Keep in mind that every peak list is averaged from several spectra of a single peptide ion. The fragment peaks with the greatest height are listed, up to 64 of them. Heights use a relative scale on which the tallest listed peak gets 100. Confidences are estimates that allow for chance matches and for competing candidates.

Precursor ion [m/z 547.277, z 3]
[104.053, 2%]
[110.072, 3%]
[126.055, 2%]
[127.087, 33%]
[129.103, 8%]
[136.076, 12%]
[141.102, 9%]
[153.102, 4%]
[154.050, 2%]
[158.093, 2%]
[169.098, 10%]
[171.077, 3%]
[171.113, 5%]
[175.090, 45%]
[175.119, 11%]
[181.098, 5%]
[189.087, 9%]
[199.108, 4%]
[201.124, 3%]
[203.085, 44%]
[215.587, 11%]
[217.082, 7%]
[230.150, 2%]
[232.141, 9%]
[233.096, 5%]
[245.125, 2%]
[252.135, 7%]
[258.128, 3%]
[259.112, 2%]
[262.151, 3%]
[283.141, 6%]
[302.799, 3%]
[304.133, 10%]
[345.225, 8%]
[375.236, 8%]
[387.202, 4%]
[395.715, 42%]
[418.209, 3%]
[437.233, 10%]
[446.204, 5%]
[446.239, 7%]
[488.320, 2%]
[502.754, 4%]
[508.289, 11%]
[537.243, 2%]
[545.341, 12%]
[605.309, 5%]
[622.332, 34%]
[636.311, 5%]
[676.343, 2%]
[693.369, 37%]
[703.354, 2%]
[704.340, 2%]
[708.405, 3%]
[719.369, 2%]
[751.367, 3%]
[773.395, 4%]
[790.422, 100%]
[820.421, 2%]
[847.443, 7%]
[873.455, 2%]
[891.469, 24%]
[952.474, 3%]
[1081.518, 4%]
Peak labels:
* 175.119 = y1 +R
* 262.151 = y2 +S
* 375.236 = y3 +I
* 488.320 = y4 +I
* 545.341 = y5 +G
* 708.405 = y6 +Y
* 952.474 = y8 +DE
* 1081.518 = y9 +E
* 605.309 = y10++ +K
* 217.082 = b2 +SE
* 158.093 = y1-NH3
* 245.125 = y2-NH3
* 820.421 = y7-NH3
* 189.087 = a2
* 136.076 = immonium Y
Proposed peptide: SELTKEDEYGIISR
Probability: 90%
Next best: none close
PTMs: none
Molecular formula: C70H114N18O27
Calculated monoisotopic mass: 1638.8101 Da
Matched intensity: 13%
Bonds covered: 10 of 13
Stretches of unproven order: S1-E2, L3-T4, D7-E8

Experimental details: The sample was obtained from Escherichia coli. The peptide ions were fragmented by HCD.